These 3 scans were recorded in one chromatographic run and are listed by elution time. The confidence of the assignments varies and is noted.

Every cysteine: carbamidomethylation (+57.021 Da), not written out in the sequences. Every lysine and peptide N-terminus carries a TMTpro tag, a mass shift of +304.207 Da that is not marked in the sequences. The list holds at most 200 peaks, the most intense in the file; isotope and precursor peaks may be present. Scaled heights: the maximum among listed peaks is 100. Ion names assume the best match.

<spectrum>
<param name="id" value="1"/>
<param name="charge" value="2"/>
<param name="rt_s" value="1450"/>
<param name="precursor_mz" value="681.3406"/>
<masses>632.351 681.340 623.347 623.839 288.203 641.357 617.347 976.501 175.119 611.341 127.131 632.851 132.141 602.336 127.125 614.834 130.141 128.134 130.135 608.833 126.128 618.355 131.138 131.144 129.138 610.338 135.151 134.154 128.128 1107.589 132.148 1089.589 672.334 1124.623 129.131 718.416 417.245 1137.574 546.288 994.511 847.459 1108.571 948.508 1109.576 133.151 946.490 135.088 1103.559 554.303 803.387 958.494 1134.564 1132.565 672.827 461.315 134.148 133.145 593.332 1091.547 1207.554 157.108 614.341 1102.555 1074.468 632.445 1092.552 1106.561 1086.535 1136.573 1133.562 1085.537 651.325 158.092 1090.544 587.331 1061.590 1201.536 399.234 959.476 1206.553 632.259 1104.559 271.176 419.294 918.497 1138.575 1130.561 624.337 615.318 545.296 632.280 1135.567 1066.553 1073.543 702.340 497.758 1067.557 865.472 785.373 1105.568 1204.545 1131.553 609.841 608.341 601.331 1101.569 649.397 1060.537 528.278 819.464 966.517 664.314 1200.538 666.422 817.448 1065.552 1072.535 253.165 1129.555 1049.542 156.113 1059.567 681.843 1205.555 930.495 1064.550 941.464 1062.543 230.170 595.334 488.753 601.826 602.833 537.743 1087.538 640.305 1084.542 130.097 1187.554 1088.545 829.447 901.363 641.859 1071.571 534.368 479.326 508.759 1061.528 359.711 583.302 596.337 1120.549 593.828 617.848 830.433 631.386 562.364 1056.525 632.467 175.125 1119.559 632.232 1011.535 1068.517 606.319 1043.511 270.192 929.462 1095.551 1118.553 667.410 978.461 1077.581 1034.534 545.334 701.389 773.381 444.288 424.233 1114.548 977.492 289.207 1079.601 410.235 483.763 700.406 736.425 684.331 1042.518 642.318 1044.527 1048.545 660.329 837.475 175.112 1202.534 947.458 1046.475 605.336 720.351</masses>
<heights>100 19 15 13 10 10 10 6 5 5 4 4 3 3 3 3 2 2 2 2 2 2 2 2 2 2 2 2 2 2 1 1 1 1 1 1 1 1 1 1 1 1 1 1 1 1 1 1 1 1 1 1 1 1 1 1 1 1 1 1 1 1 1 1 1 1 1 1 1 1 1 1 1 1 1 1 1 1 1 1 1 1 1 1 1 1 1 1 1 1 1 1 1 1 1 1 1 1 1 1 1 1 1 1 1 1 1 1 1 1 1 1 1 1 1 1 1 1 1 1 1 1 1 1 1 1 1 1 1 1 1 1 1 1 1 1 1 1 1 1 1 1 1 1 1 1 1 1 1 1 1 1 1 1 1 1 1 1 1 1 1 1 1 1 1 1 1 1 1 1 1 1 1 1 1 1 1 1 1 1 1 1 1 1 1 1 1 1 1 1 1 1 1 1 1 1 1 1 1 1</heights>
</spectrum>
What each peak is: 175.119 y1+ +R; 288.203 y2+ +L; 417.245 y3+ +E; 546.288 y4+ +E; 901.363 y7+ +TSS(ph); 461.315 b1+ +R; 562.364 b2+ +T; 649.397 b3+ +S; 1074.468 b6+ +S(ph)EE; 537.743 b6++; 1187.554 b7+ +L; 157.108 y1-H2O+; 158.092 y1-NH3+; 270.192 y2-H2O+; 271.176 y2-NH3+; 399.234 y3-H2O+; 528.278 y4-H2O+; 615.318 y5-H3PO4+; 702.340 y6-H3PO4+; 803.387 y7-H3PO4+; 545.334 b2-NH3+; 631.386 b3-H2O+; 718.416 b4-H3PO4+; 359.711 b4-H3PO4++; 847.459 b5-H3PO4+; 424.233 b5-H3PO4++; 976.501 b6-H3PO4+; 488.753 b6-H3PO4++; 1089.589 b7-H3PO4+; 545.296 b7-H3PO4++; 534.368 a2+; 632.351 precursor-H3PO4++; 672.334 precursor-H2O++; 672.827 precursor-NH3++; 681.340 precursor++; 126.128 tag reporter; 127.125 tag reporter; 127.131 tag reporter; 128.128 tag reporter; 128.134 tag reporter; 129.131 tag reporter; 129.138 tag reporter; 130.135 tag reporter; 130.141 tag reporter; 131.138 tag reporter; 131.144 tag reporter; 132.141 tag reporter; 132.148 tag reporter; 133.145 tag reporter; 133.151 tag reporter; 134.148 tag reporter; 134.154 tag reporter; 135.151 tag reporter; 289.207 y2+ M+1; 632.851 precursor-H3PO4++ M+1; 681.843 precursor++ M+1
Ranking:
1) RTSS(ph)EELR	40%
2) RTS(ph)SEELR	30%
3) RT(ph)SSEELR	25%
The fragments leave the site open.

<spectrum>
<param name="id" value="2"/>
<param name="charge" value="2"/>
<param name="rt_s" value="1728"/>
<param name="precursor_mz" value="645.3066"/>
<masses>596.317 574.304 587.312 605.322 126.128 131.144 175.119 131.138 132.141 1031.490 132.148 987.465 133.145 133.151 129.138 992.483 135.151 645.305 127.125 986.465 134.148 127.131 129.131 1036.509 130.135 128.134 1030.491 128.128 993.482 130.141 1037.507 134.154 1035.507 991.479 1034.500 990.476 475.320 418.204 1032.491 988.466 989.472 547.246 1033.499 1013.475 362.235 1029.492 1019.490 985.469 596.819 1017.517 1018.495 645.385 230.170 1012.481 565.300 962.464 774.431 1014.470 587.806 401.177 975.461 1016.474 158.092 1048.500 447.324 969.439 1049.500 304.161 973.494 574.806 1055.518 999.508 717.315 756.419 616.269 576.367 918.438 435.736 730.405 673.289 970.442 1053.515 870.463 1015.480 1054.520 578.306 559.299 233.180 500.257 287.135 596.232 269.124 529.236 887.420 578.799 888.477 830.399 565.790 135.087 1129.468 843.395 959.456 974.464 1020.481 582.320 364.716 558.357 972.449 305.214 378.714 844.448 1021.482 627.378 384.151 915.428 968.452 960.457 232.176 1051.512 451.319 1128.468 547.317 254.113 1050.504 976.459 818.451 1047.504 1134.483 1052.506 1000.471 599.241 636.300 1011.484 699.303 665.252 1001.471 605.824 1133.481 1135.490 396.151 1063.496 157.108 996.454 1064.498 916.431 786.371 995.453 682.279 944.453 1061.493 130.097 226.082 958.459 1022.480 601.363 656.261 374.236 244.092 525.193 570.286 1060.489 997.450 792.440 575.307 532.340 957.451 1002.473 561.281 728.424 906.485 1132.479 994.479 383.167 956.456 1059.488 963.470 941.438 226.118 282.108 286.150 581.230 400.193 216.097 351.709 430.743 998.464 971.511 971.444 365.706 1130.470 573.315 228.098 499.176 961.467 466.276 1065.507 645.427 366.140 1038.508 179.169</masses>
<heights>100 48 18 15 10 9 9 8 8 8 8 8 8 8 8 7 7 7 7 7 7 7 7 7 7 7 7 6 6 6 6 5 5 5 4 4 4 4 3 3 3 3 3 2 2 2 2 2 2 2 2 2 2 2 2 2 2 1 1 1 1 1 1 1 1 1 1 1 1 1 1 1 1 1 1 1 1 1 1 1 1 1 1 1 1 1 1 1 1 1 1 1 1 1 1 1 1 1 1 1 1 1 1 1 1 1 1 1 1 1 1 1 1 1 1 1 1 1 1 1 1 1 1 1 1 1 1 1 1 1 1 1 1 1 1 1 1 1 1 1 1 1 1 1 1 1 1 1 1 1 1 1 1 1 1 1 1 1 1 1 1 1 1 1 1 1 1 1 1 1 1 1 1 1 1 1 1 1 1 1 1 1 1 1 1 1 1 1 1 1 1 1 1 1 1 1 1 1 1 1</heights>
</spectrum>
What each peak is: 175.119 y1+ +R; 304.161 y2+ +E; 418.204 y3+ +N; 547.246 y4+ +E; 362.235 b1+ +G; 475.320 b2+ +I; 576.367 b3+ +T; 157.108 y1-H2O+; 158.092 y1-NH3+; 286.150 y2-H2O+; 287.135 y2-NH3+; 400.193 y3-H2O+; 401.177 y3-NH3+; 529.236 y4-H2O+; 616.269 y5-H3PO4+; 717.315 y6-H3PO4+; 830.399 y7-H3PO4+; 558.357 b3-H2O+; 774.431 b5-H3PO4+; 888.477 b6-H3PO4+; 1017.517 b7-H3PO4+; 447.324 a2+; 596.317 precursor-H3PO4++; 636.300 precursor-H2O++; 645.305 precursor++; 216.097 int EN-CO; 226.082 int EN-H2O; 244.092 int EN; 305.214 intact tag; 126.128 tag reporter; 127.125 tag reporter; 127.131 tag reporter; 128.128 tag reporter; 128.134 tag reporter; 129.131 tag reporter; 129.138 tag reporter; 130.135 tag reporter; 130.141 tag reporter; 131.138 tag reporter; 131.144 tag reporter; 132.141 tag reporter; 132.148 tag reporter; 133.145 tag reporter; 133.151 tag reporter; 134.148 tag reporter; 134.154 tag reporter; 135.151 tag reporter; 596.819 precursor-H3PO4++ M+1
Ranking:
1) GITS(ph)ENER	80%
2) GIT(ph)SENER	20%
The fragments leave the site open.

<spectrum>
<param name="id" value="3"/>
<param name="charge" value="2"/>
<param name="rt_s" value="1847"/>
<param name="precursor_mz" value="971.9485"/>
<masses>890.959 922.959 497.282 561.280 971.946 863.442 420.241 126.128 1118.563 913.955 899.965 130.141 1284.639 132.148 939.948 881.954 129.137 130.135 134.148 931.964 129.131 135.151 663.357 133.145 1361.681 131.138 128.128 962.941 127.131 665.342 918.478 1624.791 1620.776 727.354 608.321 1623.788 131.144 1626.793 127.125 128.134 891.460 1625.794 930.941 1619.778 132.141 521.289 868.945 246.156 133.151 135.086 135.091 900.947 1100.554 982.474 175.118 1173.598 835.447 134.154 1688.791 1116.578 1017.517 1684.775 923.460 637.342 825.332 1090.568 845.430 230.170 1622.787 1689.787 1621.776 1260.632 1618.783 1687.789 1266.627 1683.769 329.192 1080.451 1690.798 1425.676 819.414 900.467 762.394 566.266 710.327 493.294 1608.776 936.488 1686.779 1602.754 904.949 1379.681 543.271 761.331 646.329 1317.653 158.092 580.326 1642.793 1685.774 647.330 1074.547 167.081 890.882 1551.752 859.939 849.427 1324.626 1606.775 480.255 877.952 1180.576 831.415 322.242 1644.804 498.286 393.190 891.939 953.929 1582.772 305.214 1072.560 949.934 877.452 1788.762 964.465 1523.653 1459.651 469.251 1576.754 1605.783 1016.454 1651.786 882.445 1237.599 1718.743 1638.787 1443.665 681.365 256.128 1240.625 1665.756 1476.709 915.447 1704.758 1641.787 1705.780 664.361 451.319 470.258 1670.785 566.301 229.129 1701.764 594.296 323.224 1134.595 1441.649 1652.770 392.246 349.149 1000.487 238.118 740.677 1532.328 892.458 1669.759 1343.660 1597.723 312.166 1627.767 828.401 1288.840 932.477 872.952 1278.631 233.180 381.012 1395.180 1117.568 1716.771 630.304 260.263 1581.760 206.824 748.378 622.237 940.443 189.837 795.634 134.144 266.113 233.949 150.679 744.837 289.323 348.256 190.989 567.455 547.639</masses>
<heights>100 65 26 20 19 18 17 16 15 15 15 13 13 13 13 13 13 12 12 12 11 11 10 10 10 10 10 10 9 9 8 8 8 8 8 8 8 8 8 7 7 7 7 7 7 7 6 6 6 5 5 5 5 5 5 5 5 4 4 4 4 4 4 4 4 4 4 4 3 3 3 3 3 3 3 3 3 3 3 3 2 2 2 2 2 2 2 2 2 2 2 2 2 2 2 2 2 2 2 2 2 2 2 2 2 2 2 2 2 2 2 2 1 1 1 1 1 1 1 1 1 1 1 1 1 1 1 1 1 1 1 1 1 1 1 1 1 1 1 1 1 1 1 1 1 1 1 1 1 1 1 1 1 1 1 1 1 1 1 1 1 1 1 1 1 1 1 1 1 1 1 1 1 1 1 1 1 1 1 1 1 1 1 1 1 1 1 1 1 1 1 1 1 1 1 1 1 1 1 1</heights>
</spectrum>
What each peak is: 175.118 y1+ +R; 246.156 y2+ +A; 393.190 y3+ +M(ox); 561.280 y5+ +PA; 825.332 y7+ +PS(ph); 1080.451 y10+ +PGT; 1523.653 y15+; 420.241 b1+ +D; 521.289 b2+ +T; 608.321 b3+ +S; 665.342 b4+ +G; 762.394 b5+ +P; 863.442 b6+ +T; 1017.517 b8+ +PG; 1118.563 b9+ +T; 158.092 y1-NH3+; 229.129 y2-NH3+; 329.192 y3-CH4SO+; 497.282 y5-CH4SO+; 630.304 y6-H3PO4+; 727.354 y7-H3PO4+; 761.331 y7-CH4SO+; 828.401 y8-H3PO4+; 982.474 y10-H3PO4+; 1016.454 y10-CH4SO+; 1180.576 y12-H3PO4+; 1237.599 y13-H3PO4+; 1324.626 y14-H3PO4+; 1425.676 y15-H3PO4+; 1459.651 y15-CH4SO+; 845.430 b6-H2O+; 1100.554 b9-H2O+; 1284.639 b11-H3PO4+; 1670.785 b15-H3PO4+; 392.246 a1+; 493.294 a2+; 580.326 a3+; 637.342 a4+; 835.447 a6+; 1090.568 a9+; 922.959 precursor-H3PO4++; 939.948 precursor-CH4SO++; 962.941 precursor-H2O++; 971.946 precursor++; 238.118 int GPT-H2O; 256.128 int GPT; 305.214 intact tag; 126.128 tag reporter; 127.125 tag reporter; 127.131 tag reporter; 128.128 tag reporter; 128.134 tag reporter; 129.131 tag reporter; 129.137 tag reporter; 130.135 tag reporter; 130.141 tag reporter; 131.138 tag reporter; 131.144 tag reporter; 132.141 tag reporter; 132.148 tag reporter; 133.145 tag reporter; 133.151 tag reporter; 134.144 tag reporter; 134.148 tag reporter; 134.154 tag reporter; 135.151 tag reporter; 498.286 y5-CH4SO+ M+1; 923.460 precursor-H3PO4++ M+1; 940.443 precursor-CH4SO++ M+1
Ranking:
1) DTSGPTPGTPS(ph)PAM(ox)AR	99%

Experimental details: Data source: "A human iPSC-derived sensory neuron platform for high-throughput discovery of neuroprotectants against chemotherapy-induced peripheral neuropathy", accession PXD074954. The sample was obtained from Homo sapiens. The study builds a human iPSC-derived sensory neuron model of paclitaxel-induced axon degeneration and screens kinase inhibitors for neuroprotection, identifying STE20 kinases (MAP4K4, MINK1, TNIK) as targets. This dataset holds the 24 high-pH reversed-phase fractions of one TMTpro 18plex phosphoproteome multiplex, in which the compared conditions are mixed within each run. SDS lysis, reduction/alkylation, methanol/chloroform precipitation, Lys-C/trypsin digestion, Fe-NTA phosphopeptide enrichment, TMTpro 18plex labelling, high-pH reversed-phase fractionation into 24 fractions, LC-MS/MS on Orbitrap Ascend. Recorded for this sample: run type: fraction series; extract: Fe-NTA phosphopeptide enrichment; fraction: 7. The peptides result from digestion with trypsin. MS/MS on Orbitrap Ascend, fragmentation by HCD.